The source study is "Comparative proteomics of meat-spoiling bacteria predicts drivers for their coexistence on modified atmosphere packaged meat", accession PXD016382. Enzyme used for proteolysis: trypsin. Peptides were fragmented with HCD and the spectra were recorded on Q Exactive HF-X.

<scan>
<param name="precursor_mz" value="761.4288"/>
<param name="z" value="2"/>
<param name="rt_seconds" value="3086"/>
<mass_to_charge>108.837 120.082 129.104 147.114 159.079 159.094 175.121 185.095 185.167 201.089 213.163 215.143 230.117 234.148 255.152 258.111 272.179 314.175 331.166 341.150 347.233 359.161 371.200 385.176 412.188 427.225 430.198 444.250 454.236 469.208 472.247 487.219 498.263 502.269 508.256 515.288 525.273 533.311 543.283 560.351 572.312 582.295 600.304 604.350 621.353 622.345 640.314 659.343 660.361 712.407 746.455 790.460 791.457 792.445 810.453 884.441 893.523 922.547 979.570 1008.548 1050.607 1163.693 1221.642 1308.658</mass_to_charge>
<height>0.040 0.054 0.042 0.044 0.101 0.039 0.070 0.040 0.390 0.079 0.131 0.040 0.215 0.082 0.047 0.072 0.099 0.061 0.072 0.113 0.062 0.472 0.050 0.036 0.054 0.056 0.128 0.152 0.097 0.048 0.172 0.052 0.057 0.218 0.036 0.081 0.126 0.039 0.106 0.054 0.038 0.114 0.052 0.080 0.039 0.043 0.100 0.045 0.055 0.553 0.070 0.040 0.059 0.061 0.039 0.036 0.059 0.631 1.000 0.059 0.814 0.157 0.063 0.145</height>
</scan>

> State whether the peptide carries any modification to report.
Negative.

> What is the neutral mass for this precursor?
In daltons, 1520.843, from (m/z − 1.00728) × 2.

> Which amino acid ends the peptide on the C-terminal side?
The residue is arginine (R).

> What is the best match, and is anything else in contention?
- TGAEIAGPIPLPTER (99%)

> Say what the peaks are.
159.079 b2 | 175.121 y1 | 201.089 int AE | 230.117 b3 | 258.111 int GAE | 314.175 int AEI | 331.166 a4 | 341.150 b4-H2O | 359.161 b4 | 371.200 int GAEI | 444.250 a5 | 454.236 b5-H2O | 472.247 b5 | 502.269 y4 | 515.288 a6 | 525.273 b6-H2O | 543.283 b6 | 572.312 a7 | 582.295 b7-H2O | 600.304 b7 | 712.407 y6 | 810.453 b9 | 922.547 y8 | 979.570 y9 | 1050.607 y10 | 1163.693 y11
Apparently also in the isolation window: VIGDQDFSVNVISK (2+, m/z 760.91): 147.114 y1 | 213.163 b2 | 234.148 y2 | 347.233 y3 | 560.351 y5 | 746.455 y7 | 893.523 y8 | 1008.548 y9 | 1308.658 y12